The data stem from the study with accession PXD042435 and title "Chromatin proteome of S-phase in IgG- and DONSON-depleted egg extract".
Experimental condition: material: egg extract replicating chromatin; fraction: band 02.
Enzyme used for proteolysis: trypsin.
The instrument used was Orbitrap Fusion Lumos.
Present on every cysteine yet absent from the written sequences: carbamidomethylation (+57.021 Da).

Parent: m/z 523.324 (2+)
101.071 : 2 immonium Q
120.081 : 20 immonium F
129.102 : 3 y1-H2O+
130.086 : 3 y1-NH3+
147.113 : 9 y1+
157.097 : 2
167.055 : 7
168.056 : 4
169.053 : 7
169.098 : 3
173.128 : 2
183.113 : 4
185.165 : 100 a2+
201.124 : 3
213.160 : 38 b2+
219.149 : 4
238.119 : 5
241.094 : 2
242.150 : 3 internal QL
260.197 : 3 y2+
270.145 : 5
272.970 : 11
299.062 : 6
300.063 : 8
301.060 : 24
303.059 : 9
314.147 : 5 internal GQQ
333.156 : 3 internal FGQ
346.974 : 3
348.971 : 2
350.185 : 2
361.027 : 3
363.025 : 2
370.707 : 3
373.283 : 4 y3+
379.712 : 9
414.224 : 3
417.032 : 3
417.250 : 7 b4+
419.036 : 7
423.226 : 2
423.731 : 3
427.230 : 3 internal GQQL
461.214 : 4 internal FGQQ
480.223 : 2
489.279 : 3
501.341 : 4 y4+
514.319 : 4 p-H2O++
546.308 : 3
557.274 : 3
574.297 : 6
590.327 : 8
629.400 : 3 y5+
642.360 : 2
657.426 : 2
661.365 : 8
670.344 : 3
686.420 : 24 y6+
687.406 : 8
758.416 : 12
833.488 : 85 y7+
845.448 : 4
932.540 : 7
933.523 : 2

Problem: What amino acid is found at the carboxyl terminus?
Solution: Lysine [K].

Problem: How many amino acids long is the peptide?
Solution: It contains 9 residues.

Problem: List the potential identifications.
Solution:
1. LVFGQQLLK: confident